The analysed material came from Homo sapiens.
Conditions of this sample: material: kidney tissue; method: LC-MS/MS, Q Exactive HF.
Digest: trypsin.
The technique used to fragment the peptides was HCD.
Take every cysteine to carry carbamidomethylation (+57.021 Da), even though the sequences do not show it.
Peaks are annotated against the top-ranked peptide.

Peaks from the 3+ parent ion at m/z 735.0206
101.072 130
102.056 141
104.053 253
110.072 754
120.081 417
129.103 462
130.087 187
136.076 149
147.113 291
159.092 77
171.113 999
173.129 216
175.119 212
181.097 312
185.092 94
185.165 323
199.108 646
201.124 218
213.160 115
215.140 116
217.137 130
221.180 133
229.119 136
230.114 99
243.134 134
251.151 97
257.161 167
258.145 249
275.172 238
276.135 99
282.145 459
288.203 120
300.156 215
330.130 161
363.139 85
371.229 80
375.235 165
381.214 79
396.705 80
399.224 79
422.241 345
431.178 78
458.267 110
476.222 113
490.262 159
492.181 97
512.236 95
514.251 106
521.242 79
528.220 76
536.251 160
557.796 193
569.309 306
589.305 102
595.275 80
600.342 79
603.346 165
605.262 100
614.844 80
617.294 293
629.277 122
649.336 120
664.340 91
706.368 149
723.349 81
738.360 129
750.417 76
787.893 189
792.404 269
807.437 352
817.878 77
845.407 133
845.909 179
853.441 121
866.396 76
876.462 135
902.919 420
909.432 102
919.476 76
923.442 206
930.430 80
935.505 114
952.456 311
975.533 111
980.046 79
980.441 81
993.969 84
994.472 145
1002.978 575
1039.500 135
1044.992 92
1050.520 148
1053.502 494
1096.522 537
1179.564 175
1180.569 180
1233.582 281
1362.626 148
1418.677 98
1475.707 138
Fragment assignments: 101.072 imm(Q) | 102.056 imm(E) | 110.072 imm(H) | 120.081 imm(F) | 129.103 y1-H2O | 130.087 y1-NH3 | 147.113 y1 | 171.113 a2 | 173.129 int TV-CO | 181.097 b2-H2O | 185.165 int VL-CO | 199.108 b2 | 201.124 int TV | 213.160 int VL | 215.140 int LE-CO | 243.134 int LE | 257.161 y2-H2O | 258.145 y2-NH3 | 275.172 y2 | 276.135 int FQ | 282.145 b3-H2O | 300.156 b3 | 330.130 int VDD | 371.229 a4 | 381.214 b4-H2O | 399.224 b4 | 422.241 y3 | 431.178 int TVDD | 514.251 b5 | 569.309 y4 | 617.294 y10 2+ | 629.277 b6 | 706.368 y5 | 738.360 y12 2+ | 787.893 y13 2+ | 817.878 b15 2+ | 845.407 y14 2+ | 845.909 y14 2+ 13C | 853.441 y6 | 902.919 y15 2+ | 952.456 y16 2+ | 993.969 y17-H2O 2+ | 994.472 y17-NH3 2+ | 1002.978 y17 2+ | 1039.500 y8 | 1044.992 y18-NH3 2+ | 1053.502 y18 2+ | 1096.522 y9 | 1233.582 y10 | 1362.626 y11 | 1475.707 y12
Best candidate: PTTVDDVLEHGGEFHFFQK
Reliability: 99%
Chemical formula: C101H143N25O31; Precursor mass error: +0.8 ppm; Bonds covered: 17 of 18; Source protein: Solute carrier family 22 member 2 (SLC22A2, O15244); Position in protein: 2-20; Taxon: Homo sapiens; Order taken from the database: G12-E13